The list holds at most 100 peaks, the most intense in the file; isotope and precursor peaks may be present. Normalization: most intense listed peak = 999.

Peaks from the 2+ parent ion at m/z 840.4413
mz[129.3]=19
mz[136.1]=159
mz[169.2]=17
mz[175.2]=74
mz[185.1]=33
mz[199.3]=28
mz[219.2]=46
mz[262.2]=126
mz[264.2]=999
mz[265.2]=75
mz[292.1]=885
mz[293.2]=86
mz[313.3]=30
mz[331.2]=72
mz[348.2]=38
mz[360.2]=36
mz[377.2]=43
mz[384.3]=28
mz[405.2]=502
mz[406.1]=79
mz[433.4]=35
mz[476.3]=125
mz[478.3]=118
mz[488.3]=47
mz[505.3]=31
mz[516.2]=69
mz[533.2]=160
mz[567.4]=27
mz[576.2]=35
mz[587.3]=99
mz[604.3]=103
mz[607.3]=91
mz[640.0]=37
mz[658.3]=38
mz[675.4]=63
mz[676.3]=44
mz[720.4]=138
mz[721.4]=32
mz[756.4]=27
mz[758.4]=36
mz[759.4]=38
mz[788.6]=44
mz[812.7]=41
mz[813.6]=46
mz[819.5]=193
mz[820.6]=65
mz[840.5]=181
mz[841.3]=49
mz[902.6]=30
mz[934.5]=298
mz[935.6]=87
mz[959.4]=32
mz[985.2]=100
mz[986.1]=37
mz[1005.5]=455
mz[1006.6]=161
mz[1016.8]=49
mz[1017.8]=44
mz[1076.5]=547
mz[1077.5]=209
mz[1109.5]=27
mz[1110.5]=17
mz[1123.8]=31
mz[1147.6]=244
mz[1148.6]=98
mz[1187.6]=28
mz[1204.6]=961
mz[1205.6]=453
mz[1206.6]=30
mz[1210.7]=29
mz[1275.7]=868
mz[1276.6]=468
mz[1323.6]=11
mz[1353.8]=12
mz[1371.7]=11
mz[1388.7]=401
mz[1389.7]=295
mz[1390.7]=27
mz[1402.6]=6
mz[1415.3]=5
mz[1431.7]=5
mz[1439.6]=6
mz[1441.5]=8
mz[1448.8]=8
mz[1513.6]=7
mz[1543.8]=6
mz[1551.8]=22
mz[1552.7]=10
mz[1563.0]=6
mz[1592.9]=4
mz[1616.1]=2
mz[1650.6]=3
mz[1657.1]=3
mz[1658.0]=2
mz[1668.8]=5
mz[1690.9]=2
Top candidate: (+57.02)-AYLAGAAADVIEFGVR (75%); or something unlisted (25%)
Precursor neutral mass: 1678.868 Da
Fragment matches:
175.2: y1
331.2: y3
478.3: y4
607.3: y5
720.4: y6
819.5: y7
934.5: y8
1005.5: y9
1076.5: y10
1147.6: y11
1204.6: y12
1275.7: y13
1388.7: y14
1551.8: y15
292.1: b2
405.2: b3
476.3: b4
533.2: b5
604.3: b6
675.4: b7
313.3: y3-H2O
1187.6: y12-NH3
516.2: b5-NH3
587.3: b6-NH3
658.3: b7-NH3
264.2: a2
377.2: a3
505.3: a5
576.2: a6
136.1: Y immonium
406.1: b3 isotope
721.4: y6 isotope
820.6: y7 isotope
935.6: y8 isotope
1006.6: y9 isotope
1077.5: y10 isotope
1148.6: y11 isotope
1205.6: y12 isotope
1276.6: y13 isotope
1389.7: y14 isotope
1552.7: y15 isotope

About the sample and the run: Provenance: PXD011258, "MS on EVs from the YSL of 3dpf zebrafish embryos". The sample comes from Danio rerio. The proteins underwent trypsin digestion. Instrument = LTQ Orbitrap; fragmentation = HCD. Fragment masses are of low resolution, good to about 0.5 m/z.